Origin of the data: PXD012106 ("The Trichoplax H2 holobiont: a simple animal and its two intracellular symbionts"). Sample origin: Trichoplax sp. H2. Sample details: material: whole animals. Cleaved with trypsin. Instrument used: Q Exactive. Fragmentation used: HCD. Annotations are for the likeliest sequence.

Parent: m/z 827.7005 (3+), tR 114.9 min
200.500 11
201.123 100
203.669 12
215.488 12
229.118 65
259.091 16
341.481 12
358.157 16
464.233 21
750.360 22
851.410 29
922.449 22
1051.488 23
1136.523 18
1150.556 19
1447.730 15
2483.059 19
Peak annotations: 464.233 y4; 750.360 y7; 851.410 y8; 922.449 y9; 1051.488 y10; 1150.556 y11; 229.118 b2; 358.157 b3; 201.123 a2; 259.091 internal-EE
Best hit: DIEESDSNNAQQVEATSQATSEK
Match probability: 0.90
PTMs: none | Chemical formula: C97H157N29O47 | Calculated mass: 2480.0787 Da | Mass error: +0.4 ppm | Intensity explained: 77% | Cleavages seen: 8 of 22 | Protein: B30.2/SPRY domain-containing protein (TRIADDRAFT_61890, B3SC93)